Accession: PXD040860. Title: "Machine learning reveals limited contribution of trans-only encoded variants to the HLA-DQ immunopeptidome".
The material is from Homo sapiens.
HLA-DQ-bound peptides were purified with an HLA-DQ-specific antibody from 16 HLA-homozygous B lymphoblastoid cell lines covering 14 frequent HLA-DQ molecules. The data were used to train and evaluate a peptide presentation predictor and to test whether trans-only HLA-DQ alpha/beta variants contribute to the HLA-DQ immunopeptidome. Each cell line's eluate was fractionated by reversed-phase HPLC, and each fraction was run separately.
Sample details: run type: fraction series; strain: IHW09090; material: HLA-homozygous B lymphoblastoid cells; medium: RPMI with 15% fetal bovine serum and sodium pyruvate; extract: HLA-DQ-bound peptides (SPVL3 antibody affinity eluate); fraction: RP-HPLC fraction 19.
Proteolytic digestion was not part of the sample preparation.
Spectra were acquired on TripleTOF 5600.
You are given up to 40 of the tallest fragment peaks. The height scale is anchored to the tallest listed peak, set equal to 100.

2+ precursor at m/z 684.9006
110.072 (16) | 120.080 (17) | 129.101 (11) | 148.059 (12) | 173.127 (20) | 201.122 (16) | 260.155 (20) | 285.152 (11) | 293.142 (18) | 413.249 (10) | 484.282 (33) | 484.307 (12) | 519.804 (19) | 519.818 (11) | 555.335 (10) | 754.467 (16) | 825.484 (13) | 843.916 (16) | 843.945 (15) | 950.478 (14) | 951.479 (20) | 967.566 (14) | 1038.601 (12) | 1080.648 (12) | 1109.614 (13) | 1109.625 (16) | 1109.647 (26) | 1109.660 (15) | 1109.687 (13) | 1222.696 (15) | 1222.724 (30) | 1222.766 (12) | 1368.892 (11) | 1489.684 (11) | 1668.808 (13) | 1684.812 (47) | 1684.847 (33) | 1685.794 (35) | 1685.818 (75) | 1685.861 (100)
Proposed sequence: LRVDKAAAAAAALQ [confident, 99%]
Error: -1.4 ppm | Share of listed intensity explained: 22% | Backbone bonds with an ion: 7 of 13 | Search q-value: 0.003 | Protein match: Large ribosomal subunit protein uL4 (RPL4, P36578) | Residues: 349-362 | Neutral mass: 1367.787 Da
Annotation: 413.249 b(8)++; 484.282 b(4); 519.804 b(11)++; 555.335 b(12)++; 754.467 b(7); 825.484 b(8); 967.566 b(10); 1038.601 b(11); 1109.647 b(12); 1222.724 b(13)